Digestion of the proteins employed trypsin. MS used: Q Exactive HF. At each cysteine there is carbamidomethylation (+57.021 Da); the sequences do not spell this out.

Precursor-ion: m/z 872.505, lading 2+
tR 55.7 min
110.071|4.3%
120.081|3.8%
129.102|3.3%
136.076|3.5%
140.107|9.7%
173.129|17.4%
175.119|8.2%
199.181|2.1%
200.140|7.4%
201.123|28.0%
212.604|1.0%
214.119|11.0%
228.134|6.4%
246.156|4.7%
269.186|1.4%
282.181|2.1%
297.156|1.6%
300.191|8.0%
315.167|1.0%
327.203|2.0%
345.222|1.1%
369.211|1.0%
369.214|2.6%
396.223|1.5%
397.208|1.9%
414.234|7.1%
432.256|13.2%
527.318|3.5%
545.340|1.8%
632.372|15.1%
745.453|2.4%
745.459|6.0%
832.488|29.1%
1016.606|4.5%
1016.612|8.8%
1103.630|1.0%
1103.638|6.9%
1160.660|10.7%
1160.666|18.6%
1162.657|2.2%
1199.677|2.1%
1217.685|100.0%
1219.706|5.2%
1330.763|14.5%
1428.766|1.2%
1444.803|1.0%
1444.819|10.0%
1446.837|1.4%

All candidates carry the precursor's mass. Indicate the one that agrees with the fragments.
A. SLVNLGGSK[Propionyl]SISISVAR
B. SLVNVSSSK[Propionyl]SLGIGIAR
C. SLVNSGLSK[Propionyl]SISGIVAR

Choose A, SLVNLGGSK[Propionyl]SISISVAR. The b and y ion matches total 18 for A, 7 for B and 8 for C.

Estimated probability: 0.90
Ion assignments: 173.129 [a2], 175.119 [y1], 200.140 [internal-NL-CO], 201.123 [b2], 214.119 [internal-VN], 228.134 [internal-NL], 246.156 [y2], 282.181 [b3-H2O], 300.191 [b3], 315.167 [internal-LGGS], 327.203 [internal-LVN], 345.222 [y3], 396.223 [b4-H2O], 397.208 [b4-NH3], 414.234 [b4], 432.256 [y4], 527.318 [b5], 545.340 [y5], 632.372 [y6], 745.459 [y7], 832.488 [y8], 1016.612 [y9], 1103.638 [y10], 1160.666 [y11], 1217.685 [y12], 1330.763 [y13], 1444.819 [y14]